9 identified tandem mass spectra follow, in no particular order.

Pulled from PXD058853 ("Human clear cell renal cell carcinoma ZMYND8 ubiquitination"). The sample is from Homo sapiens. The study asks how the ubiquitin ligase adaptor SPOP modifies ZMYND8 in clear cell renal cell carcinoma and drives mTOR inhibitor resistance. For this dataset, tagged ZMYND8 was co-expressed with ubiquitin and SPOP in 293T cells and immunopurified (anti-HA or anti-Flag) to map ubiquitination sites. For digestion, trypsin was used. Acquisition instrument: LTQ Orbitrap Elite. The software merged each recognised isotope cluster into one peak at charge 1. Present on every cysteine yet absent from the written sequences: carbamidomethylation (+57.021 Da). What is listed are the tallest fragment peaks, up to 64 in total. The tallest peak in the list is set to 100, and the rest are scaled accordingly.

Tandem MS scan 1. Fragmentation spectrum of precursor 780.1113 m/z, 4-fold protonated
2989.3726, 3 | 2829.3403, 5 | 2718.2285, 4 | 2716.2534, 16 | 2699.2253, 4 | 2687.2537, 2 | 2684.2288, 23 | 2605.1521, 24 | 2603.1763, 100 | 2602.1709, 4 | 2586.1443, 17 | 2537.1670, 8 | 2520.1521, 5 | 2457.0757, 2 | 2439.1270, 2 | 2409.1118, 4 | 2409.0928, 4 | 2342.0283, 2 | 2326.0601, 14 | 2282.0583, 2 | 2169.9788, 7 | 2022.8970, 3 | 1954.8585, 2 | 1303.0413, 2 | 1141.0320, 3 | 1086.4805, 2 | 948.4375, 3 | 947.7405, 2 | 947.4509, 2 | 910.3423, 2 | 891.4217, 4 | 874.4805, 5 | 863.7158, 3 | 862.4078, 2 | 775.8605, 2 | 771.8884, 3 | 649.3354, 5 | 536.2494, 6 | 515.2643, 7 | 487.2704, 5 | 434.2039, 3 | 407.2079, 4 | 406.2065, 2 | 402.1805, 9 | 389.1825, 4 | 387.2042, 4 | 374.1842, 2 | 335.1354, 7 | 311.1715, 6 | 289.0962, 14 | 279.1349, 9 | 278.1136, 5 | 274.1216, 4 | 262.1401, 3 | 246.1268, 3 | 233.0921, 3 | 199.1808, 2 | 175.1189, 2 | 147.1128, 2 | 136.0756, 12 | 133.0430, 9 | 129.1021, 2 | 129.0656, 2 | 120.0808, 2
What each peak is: F immonium (120.08), C(cam) immonium (133.04), Y immonium (136.08), y(1) (175.12), b(2) (278.11), GAC internal (289.10), b(3) (335.14), CLL internal (387.20), GACL internal (402.18), a(4) (406.21), y(3) (407.21), b(4) (434.20), y(4) (536.25), y(5) (649.34), precursor-NH3++++ (775.86), y(7) (874.48), y(24)+++ (947.45), y(20) (2409.11), y(21)-NH3 (2520.15), y(21) (2537.17), y(22) (2684.23)
Rank 1: YNGVFQECCQAEDKGACLLPKIETMR 0.90

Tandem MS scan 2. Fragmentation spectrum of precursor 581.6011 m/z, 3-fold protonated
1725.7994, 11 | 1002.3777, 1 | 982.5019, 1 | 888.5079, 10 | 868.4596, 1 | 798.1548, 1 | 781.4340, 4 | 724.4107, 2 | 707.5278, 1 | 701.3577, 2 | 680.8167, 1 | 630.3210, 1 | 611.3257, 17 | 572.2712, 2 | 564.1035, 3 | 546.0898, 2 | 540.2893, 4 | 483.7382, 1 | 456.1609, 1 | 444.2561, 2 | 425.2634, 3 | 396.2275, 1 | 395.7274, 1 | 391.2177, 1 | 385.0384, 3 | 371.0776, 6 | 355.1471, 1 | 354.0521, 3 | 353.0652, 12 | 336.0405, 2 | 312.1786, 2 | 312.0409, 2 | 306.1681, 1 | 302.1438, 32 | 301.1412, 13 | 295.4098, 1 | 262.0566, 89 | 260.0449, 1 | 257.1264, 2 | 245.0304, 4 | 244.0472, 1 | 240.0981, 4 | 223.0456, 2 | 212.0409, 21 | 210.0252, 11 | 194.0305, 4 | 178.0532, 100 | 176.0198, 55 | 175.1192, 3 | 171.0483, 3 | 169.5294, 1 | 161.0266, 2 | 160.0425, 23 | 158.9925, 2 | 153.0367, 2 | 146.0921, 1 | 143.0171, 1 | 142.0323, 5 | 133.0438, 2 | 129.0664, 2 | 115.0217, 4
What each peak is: C(cam) immonium (133.04), y(1) (175.12), b(2)-NH3 (240.10), b(2) (257.13), y(5)++ (306.17), y(2) (312.18), y(7)++ (391.22), y(3) (425.26), y(4) (540.29), y(5) (611.33), y(6) (724.41), y(7) (781.43), y(8) (868.46), y(9) (982.50)
Rank 1: QQQDTCNSGIADIHR 0.90

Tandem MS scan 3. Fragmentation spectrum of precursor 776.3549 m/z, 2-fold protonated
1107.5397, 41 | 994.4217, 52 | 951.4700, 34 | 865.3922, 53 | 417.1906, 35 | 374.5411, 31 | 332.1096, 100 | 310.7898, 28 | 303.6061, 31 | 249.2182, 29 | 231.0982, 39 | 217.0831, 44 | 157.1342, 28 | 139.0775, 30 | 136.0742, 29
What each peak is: b(2) (217.08), TE internal (231.10), b(3) (332.11), y(7) (865.39), y(8) (994.42), y(9) (1107.54)
Rank 1: TDDLLELTEDMEK 0.90

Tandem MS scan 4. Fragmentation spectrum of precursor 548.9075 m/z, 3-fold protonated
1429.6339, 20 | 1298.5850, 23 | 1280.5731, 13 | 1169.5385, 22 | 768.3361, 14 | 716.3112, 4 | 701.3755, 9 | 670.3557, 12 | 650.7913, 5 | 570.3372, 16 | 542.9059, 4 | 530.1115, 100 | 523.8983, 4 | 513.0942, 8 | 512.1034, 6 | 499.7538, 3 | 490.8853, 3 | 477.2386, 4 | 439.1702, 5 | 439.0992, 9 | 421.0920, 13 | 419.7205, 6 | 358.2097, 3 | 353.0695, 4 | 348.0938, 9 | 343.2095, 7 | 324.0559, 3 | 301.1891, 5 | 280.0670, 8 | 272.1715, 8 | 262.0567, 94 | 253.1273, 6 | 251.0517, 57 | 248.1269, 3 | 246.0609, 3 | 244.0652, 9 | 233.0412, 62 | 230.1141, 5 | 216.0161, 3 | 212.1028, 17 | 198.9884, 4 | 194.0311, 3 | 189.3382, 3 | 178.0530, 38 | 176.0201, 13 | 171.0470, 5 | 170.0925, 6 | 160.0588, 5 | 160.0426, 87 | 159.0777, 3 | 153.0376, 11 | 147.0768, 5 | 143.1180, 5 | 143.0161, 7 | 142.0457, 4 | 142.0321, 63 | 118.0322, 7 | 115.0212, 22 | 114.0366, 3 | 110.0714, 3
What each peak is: H immonium (110.07), y(3) (343.21), y(8)++ (419.72), y(9)++ (477.24), precursor-H2O+++ (542.91), y(6) (570.34), y(7) (701.38), y(11) (1169.54), y(12)-H2O (1280.57), y(12) (1298.59), y(13) (1429.63)
Rank 1: GGTMETDDHMGGIPAR 0.90

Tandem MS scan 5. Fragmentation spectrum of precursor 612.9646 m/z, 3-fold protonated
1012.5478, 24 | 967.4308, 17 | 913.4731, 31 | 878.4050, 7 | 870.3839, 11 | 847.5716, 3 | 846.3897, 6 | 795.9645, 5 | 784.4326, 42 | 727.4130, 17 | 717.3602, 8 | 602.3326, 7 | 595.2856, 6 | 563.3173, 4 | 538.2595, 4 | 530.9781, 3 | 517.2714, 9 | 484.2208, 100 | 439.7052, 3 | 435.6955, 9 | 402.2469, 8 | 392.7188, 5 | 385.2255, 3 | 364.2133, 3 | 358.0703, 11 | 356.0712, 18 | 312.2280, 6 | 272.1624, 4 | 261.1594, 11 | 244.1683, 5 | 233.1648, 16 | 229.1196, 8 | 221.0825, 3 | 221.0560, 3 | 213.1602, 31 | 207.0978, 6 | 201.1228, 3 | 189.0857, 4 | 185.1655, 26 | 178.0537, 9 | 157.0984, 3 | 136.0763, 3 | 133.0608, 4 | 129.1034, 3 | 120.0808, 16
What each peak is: F immonium (120.08), y(1)-H2O (129.10), y(2) (244.17), b(9)++ (439.71), b(5) (538.26), b(6) (595.29), y(5) (602.33), y(6) (717.36), b(9) (878.41)
Rank 1: SHIAEGPADLEDPFNPK 0.90

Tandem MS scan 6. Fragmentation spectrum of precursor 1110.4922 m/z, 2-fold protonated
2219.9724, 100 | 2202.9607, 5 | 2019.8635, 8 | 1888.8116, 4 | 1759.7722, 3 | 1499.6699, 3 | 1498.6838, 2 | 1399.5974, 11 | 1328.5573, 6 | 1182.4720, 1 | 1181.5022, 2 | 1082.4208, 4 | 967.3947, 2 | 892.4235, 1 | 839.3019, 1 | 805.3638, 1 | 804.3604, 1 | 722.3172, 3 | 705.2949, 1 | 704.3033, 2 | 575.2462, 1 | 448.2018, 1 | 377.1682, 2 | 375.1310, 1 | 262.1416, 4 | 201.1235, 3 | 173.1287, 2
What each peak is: a(2) (173.13), b(2) (201.12), y(2) (262.14), MEN internal (375.13), y(3) (377.17), y(4) (448.20), b(5) (575.25), b(6)-H2O (704.30), b(6)-NH3 (705.29), b(6) (722.32), b(7)-NH3 (804.36), y(7) (839.30), b(8) (892.42), y(8) (967.39), y(9) (1082.42), y(10) (1181.50), y(11) (1328.56), y(12) (1399.60), y(13) (1498.68), y(15) (1759.77), y(16) (1888.81), y(17) (2019.86), precursor (2219.97)
Rank 1: TVMENFVAFVDKCCAADDK 0.99

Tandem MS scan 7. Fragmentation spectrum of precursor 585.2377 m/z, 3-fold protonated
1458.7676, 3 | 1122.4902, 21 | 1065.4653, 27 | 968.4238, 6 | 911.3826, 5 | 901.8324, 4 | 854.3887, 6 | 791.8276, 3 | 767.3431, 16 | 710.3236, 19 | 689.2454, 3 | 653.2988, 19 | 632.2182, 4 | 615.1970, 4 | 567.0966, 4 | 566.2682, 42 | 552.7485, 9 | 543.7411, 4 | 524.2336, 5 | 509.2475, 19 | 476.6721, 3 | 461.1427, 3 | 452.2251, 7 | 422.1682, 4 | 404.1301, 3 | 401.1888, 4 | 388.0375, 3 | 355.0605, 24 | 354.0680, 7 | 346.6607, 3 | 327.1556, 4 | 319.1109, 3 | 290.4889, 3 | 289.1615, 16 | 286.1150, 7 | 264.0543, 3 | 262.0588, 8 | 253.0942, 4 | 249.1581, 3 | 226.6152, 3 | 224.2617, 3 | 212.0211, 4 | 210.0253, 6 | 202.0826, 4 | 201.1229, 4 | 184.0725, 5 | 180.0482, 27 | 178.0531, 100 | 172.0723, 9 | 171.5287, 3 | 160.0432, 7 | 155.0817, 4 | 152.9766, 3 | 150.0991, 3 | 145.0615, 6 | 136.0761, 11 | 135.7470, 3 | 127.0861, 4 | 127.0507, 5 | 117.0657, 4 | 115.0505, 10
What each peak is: Y immonium (136.08), y(3)++ (226.62), y(2) (289.16), y(3) (452.23), y(7) (968.42)
Rank 1: DFCSEFLENCYNR 0.85

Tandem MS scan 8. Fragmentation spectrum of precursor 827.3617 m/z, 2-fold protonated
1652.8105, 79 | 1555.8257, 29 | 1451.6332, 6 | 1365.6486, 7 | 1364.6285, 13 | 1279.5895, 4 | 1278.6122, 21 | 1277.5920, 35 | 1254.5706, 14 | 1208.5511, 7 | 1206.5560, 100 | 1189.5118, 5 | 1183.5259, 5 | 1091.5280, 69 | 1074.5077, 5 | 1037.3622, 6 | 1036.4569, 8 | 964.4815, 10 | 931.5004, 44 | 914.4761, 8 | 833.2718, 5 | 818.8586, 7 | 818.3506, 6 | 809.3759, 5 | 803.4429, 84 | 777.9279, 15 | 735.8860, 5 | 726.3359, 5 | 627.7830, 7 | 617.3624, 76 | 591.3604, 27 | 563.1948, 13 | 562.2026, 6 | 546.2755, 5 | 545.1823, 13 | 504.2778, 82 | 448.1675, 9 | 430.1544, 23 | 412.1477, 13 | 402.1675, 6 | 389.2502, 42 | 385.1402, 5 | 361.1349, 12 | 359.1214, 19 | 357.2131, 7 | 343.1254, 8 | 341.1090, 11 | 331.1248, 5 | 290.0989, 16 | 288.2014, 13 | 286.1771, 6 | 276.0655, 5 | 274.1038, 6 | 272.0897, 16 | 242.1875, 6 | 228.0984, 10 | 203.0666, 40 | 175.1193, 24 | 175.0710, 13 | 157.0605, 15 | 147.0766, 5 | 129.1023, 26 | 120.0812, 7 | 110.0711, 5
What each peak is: a(2) (175.07), y(1) (175.12), b(2) (203.07), b(3)-H2O (272.09), SAD internal (274.10), DC internal (276.07), y(2) (288.20), b(3) (290.10), b(4)-H2O (359.12), DSSA internal (361.13), y(3) (389.25), b(5)-H2O (430.15), b(5) (448.17), y(4) (504.28), b(6)-H2O (545.18), y(8)++ (546.28), b(6) (563.19), y(5) (617.36), y(12)++ (726.34), y(6) (803.44), precursor-H2O++ (818.35), precursor-NH3++ (818.86), b(8)-H2O (833.27), y(7)-NH3 (914.48), y(7) (931.50), b(9) (1037.36), y(8)-NH3 (1074.51), y(8) (1091.53), y(9) (1206.56), y(10) (1277.59), y(11) (1364.63)
Rank 1: SDSSADCQWLDTLR 0.99

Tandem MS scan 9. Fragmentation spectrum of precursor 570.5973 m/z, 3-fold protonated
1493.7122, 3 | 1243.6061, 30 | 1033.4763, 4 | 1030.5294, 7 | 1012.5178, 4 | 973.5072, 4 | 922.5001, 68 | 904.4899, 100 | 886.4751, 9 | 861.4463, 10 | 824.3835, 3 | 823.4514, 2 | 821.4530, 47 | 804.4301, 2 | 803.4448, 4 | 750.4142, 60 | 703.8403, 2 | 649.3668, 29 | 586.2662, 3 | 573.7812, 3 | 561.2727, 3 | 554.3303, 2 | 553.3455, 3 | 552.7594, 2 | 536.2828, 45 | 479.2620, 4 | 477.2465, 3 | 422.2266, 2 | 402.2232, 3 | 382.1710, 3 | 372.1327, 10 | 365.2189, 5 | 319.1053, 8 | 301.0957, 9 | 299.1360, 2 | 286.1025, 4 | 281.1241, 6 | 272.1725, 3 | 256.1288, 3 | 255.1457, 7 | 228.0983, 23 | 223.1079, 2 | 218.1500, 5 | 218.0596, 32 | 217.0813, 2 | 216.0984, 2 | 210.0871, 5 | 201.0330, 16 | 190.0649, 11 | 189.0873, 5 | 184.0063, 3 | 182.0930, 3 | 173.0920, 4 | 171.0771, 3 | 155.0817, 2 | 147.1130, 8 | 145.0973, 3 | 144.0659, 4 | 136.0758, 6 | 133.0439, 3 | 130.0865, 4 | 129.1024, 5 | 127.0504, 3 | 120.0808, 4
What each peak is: F immonium (120.08), y(1)-H2O (129.10), y(1)-NH3 (130.09), Y immonium (136.08), y(1) (147.11), a(2) (189.09), b(2) (217.08), b(3)-H2O (286.10), y(3) (365.22), y(11)++ (573.78), y(13)++ (703.84), y(10) (1033.48), y(12) (1243.61), y(14) (1493.71)
Rank 1: DTSYPLGSQHSDGAFK 0.90